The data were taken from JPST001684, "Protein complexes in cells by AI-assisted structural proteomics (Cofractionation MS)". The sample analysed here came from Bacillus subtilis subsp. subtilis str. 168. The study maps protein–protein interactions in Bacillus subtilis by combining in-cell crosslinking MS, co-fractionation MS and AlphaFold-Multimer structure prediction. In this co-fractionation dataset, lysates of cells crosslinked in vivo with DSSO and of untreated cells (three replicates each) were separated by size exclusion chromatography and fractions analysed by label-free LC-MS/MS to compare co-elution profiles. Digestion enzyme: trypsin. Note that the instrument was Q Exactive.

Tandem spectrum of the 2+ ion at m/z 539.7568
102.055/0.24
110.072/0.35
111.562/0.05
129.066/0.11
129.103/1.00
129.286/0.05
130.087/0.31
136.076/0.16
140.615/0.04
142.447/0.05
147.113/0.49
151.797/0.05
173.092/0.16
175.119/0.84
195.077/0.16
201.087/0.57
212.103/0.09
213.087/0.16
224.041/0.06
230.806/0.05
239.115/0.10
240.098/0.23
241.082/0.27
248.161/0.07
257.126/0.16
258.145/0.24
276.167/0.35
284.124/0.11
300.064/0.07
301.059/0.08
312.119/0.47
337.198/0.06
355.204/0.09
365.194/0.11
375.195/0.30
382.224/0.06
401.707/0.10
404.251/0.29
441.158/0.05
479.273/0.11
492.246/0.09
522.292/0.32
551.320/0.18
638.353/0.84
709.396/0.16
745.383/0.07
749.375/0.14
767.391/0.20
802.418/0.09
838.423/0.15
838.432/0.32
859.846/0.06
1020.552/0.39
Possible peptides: {"[Gln->pyro-Glu]-QEAESFKEK": "99%"}
Calculated mass: 1077.4979 Da | Precursor mass error: +1.1 ppm | Bond coverage: 6 of 8 | From protein: Phosphoenolpyruvate-protein phosphotransferase (ptsI, P08838)
Fragment annotation: 102.055 -> Imm-E, 129.103 -> y1-H2O, 130.087 -> y1-NH3, 147.113 -> y1, 173.092 -> internal-EA-CO, 201.087 -> internal-EA, 213.087 -> a2, 241.082 -> b2, 258.145 -> y2-H2O, 276.167 -> y4++, 284.124 -> a3, 312.119 -> b3, 375.195 -> y6-H2O++, 404.251 -> y3, 441.158 -> b4, 492.246 -> internal-ESFK, 551.320 -> y4, 638.353 -> y5, 767.391 -> y6, 838.432 -> y7